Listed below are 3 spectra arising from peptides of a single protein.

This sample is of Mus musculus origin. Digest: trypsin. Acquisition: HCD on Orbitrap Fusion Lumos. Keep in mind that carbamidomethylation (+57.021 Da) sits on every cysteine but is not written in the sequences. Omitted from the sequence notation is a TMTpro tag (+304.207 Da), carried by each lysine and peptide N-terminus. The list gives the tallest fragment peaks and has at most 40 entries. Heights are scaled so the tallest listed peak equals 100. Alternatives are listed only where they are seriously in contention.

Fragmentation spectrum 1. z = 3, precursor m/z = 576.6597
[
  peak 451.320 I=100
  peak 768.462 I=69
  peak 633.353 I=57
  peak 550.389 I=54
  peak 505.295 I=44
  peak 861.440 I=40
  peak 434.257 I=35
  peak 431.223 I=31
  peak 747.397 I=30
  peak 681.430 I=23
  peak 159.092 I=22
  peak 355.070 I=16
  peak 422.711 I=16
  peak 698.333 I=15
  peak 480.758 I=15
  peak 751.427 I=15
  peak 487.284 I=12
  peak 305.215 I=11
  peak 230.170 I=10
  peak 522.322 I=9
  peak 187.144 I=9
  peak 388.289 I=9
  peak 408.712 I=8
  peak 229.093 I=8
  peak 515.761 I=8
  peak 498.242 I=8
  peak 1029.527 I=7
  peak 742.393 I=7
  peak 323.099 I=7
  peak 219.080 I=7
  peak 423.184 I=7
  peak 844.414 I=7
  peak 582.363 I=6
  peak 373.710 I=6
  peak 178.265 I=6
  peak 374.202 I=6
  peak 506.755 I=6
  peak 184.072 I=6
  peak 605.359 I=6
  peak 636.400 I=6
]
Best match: EAQNNVSMVK (very strong, 99%)
Peak labels: y1 at 451.32, y4 at 768.46, b3 at 633.35, y2 at 550.39, b2 at 505.30, b5 at 861.44, b1 at 434.26, b4 at 747.40, y3 at 681.43, b2-H2O at 487.28, whole tag at 305.22, internal-NN at 229.09, b7-H2O at 1029.53, internal-SM at 219.08, b5-NH3 at 844.41, a3 at 605.36

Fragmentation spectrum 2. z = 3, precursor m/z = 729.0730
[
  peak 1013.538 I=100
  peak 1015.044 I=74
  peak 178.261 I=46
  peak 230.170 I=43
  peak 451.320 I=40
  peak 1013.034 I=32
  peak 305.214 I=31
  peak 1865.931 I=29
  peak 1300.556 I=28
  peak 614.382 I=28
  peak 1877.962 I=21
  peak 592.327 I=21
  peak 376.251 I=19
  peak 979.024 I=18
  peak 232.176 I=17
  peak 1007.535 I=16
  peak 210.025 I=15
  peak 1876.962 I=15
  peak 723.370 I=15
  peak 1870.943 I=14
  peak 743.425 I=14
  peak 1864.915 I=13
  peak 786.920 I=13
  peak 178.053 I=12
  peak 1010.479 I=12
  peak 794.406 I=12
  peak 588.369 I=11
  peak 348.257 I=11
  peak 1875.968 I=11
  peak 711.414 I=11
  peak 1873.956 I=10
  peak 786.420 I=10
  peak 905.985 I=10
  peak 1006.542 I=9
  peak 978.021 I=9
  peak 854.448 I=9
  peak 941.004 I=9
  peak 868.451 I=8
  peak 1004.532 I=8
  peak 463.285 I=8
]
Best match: ASEMASEKEYK (very strong, 99%)
Peak labels: y1 at 451.32, whole tag at 305.21, y2 at 614.38, b3 at 592.33, b1 at 376.25, b4 at 723.37, y3 at 743.43, b9^2 iso1 at 786.92, b7 at 1010.48, b5 at 794.41, y4^2 at 588.37, a1 at 348.26, b9^2 at 786.42, b2 at 463.29

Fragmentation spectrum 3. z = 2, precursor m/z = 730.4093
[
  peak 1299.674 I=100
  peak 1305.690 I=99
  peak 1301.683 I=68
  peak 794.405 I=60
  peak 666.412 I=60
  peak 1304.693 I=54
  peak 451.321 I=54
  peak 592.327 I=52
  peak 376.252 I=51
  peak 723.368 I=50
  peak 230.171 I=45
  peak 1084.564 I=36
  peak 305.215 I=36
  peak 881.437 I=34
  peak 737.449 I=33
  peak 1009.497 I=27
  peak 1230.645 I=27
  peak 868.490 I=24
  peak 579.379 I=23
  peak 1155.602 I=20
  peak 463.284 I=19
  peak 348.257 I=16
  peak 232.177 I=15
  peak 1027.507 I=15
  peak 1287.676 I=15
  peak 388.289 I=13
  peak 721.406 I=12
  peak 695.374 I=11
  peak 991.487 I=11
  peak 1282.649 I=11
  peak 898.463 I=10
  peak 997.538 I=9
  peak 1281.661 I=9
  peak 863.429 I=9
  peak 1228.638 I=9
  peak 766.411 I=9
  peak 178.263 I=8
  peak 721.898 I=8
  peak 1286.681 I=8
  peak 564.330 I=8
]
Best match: ASEMASQK (very strong, 99%)
Peak labels: b5 at 794.41, y3 at 666.41, y1 at 451.32, b3 at 592.33, b1 at 376.25, b4 at 723.37, y7 at 1084.56, whole tag at 305.22, b6 at 881.44, y4 at 737.45, b7 at 1009.50, y5 at 868.49, y2 at 579.38, b2 at 463.28, a1 at 348.26, p-H2O^2 at 721.41, a4 at 695.37, b7-H2O at 991.49, y6 at 997.54, b6-H2O at 863.43, a5 at 766.41, p-NH3^2 at 721.90, a3 at 564.33

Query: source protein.
Nebulette (Nebl, B7ZCI2).

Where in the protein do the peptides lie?
ASEMASEKEYK (440-450), ASEMASQK (514-521), EAQNNVSMVK (775-784).

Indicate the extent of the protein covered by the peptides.
29/1014 residues (3%).